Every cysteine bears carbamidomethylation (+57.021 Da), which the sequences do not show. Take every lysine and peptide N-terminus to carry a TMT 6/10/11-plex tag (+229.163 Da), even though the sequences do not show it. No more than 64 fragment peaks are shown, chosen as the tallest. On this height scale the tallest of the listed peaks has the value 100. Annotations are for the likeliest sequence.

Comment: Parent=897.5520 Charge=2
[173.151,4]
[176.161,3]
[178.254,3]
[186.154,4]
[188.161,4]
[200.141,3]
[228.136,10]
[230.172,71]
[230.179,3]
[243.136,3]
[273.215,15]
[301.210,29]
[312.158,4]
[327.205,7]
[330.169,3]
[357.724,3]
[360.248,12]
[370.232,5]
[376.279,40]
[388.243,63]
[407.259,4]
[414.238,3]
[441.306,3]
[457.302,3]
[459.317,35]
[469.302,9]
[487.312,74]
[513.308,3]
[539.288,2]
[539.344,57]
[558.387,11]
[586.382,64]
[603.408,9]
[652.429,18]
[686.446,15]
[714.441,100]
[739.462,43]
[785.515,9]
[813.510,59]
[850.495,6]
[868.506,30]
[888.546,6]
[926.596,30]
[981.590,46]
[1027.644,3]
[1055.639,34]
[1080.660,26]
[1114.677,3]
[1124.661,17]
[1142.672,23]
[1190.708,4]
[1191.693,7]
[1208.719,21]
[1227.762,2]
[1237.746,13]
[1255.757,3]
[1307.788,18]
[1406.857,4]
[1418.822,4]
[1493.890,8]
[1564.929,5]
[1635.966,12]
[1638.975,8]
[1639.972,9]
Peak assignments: VQ-CO internal = 200.141, VQ internal = 228.136, whole tag = 230.172, LE internal = 243.136, a1+ = 273.215, b1+ = 301.210, LES-H2O internal = 312.158, VVQ internal = 327.205, LES internal = 330.169, a2+ = 360.248, b2-H2O+ = 370.232, y1+ = 376.279, b2+ = 388.243, SVVQ internal = 414.238, a3+ = 459.317, b3-H2O+ = 469.302, b3+ = 487.312, y2+ = 539.344, a4+ = 558.387, b4+ = 586.382, y3+ = 652.429, a5+ = 686.446, b5+ = 714.441, y4+ = 739.462, a6+ = 785.515, b6+ = 813.510, y5-H2O+ = 850.495, y5+ = 868.506, p-H2O++ = 888.546, b7+ = 926.596, y6+ = 981.590, a8+ = 1027.644, b8+ = 1055.639, y7+ = 1080.660, a9+ = 1114.677, b9-H2O+ = 1124.661, b9+ = 1142.672, y8-H2O+ = 1190.708, y8-NH3+ = 1191.693, y8+ = 1208.719, a10+ = 1227.762, b10-H2O+ = 1237.746, b10+ = 1255.757, y9+ = 1307.788, y10+ = 1406.857, b11+ = 1418.822, y11+ = 1493.890
What it could be:
1. ASVVQVLESIYK, probability 0.99
Molecular formula: C77[13C]8H142N16[15N]2O23
Cleavages seen: 11 of 11
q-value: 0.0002
Precursor neutral mass: 1793.089 Da

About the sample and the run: Biological source: Desulfitobacterium hafniense DCB-2. The sample: strain: DCB-2; material: cells; extract: OFF-Gel peptide fraction; fraction: 07. The peptides come from proteins digested with trypsin. Fragmentation was carried out by HCD, with Orbitrap Fusion Lumos as the instrument.